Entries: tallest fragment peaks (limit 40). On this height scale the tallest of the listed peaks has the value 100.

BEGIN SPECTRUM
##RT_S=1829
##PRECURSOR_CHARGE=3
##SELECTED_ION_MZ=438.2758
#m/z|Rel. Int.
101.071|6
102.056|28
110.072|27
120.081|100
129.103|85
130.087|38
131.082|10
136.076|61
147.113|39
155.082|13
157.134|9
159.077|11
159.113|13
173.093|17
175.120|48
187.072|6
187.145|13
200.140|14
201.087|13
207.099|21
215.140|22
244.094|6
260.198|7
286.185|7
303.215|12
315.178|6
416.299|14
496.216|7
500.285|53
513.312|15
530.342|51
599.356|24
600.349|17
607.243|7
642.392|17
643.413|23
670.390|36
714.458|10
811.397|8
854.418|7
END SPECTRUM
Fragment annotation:
mz,ion
175.120,y1
303.215,y2
416.299,y3
530.342,y4
714.458,y6
500.285,b4
599.356,b5
670.390,b6
286.185,y2-17
200.140,y3-17^2
513.312,y4-17
642.392,a6
102.056,imm E
Interpretation: LRTEVALNIKR
Certainty: near certain
Mods: none
Formula: C57H105N19O16
Calculated monoisotopic mass: 1311.7987 Da
Explained intensity: 36%
Bonds covered: 7 of 10

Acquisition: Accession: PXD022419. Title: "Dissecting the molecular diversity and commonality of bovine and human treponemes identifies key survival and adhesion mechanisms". Recorded for this sample: material: cell pellet. enzyme=trypsin. Acquisition instrument: Q Exactive.